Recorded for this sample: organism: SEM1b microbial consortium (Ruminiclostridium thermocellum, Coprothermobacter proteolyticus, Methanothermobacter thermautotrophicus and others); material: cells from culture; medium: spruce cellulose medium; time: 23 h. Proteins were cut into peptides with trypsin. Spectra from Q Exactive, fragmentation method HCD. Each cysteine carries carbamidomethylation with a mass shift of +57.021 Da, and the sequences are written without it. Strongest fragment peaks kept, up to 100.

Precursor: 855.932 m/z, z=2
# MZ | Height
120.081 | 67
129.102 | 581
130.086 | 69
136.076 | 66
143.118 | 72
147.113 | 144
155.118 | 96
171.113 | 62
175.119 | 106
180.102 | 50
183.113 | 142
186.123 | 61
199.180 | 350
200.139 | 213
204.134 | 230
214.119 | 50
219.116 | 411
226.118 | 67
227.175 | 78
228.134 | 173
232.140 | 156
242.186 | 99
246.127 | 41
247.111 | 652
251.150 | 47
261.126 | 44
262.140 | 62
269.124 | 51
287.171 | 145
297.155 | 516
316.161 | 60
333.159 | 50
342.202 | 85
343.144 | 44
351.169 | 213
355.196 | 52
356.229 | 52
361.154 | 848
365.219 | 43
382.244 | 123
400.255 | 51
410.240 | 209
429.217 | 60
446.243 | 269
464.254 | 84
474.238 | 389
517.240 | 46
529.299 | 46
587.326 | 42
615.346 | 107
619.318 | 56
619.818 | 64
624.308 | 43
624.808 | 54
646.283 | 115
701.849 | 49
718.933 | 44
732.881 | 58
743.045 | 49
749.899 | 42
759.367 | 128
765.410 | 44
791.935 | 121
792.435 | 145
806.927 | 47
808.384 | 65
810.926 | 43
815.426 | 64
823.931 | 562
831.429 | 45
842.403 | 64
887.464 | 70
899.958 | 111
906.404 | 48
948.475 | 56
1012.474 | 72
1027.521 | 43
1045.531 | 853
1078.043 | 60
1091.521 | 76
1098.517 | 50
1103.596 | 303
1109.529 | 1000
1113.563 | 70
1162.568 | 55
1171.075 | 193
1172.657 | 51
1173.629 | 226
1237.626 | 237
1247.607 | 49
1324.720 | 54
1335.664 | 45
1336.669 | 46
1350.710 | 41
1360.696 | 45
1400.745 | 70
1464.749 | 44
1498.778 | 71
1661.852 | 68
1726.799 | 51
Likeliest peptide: M(ox)VNIKPGFSQELM(ox)GK
ID confidence: 99%
Modified residues: oxidation on M1 and oxidation on M13 | Formula: C74H123N19O23S2 | Matched intensity: 66% | Backbone bonds with an ion: 10 of 14 | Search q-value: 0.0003 | Taxon: Coprothermobacter proteolyticus
Assigned peaks: 120.081: imm(F) | 129.102: y1-H2O | 130.086: y1-NH3 | 147.113: y1 | 183.113: b2-CH4SO | 186.123: y2-H2O | 204.134: y2 | 219.116: a2 | 247.111: b2 | 287.171: y3-CH4SO | 297.155: b3-CH4SO | 333.159: a3 | 343.144: b3-H2O | 351.169: y3 | 356.229: NIK internal | 361.154: b3 | 400.255: y4-CH4SO | 410.240: b4-CH4SO | 446.243: y4-H2O | 464.254: y4 | 474.238: b4 | 517.240: PGFSQ internal | 529.299: y5-CH4SO | 619.318: y11²⁺ | 619.818: y11²⁺ isotope | 624.308: b11²⁺ | 624.808: b11²⁺ isotope | 646.283: PGFSQE internal | 732.881: y13²⁺ | 808.384: y7 | 823.931: parent-CH4SO²⁺ | 948.475: y9-CH4SO | 1012.474: y9 | 1045.531: y10-CH4SO | 1091.521: y10-H2O | 1109.529: y10 | 1173.629: y11-CH4SO | 1237.626: y11 | 1247.607: b11 | 1350.710: y12 | 1360.696: b12 | 1400.745: y13-CH4SO | 1464.749: y13